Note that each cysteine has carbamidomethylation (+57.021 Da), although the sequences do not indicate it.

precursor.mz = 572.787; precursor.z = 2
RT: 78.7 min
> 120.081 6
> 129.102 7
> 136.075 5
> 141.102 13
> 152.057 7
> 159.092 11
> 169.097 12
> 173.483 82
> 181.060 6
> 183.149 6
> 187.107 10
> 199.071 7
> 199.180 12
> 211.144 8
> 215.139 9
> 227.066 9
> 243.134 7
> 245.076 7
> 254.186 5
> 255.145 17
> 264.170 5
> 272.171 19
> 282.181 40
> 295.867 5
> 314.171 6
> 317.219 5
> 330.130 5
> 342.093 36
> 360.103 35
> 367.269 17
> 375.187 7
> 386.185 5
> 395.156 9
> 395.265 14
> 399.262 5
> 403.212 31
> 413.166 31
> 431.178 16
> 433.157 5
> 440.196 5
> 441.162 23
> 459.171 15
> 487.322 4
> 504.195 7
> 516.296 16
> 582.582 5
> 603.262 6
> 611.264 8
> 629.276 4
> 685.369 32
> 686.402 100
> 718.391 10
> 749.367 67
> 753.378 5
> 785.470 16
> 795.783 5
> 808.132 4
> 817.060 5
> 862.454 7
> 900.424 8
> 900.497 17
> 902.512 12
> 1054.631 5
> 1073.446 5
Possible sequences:
  EDDVIGIMPR (prob. 0.99)
Modifications: none
Theoretical neutral mass: 1143.5594 Da
Matched intensity: 41%
Cleavages seen: 6 of 9
Source protein: 20 kDa chaperonin, chloroplastic (CHLRE_12g505850v5, A8IJY7)
Location: 124-133
Protein's organism: Chlamydomonas reinhardtii
Measured neutral mass: 1143.559 Da
Order not shown by the fragments: E1-D2, I5-G6, P9-R10
Interpreted peaks: 227.066 [b(2)-18] | 245.076 [b(2)] | 255.145 [y(2)-17] | 272.171 [y(2)] | 330.130 [internal-DDV] | 342.093 [b(3)-18] | 360.103 [b(3)] | 386.185 [y(3)-17] | 403.212 [y(3)] | 431.178 [a(4)] | 441.162 [b(4)-18] | 459.171 [b(4)] | 516.296 [y(4)] | 611.264 [b(6)-18] | 629.276 [b(6)] | 686.402 [y(6)] | 785.470 [y(7)] | 900.497 [y(8)]

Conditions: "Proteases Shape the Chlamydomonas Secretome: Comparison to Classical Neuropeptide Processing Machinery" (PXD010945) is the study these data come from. The sample was prepared from Chlamydomonas reinhardtii. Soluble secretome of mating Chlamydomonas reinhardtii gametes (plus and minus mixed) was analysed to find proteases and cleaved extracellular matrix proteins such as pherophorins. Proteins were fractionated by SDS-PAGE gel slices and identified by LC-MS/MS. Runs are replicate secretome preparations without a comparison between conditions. Recorded for this sample: material: soluble secretome of mating gametes; extract: SDS-PAGE gel slice, tryptic digest. The sample was digested using trypsin. Spectra were recorded on Orbitrap Fusion using HCD fragmentation.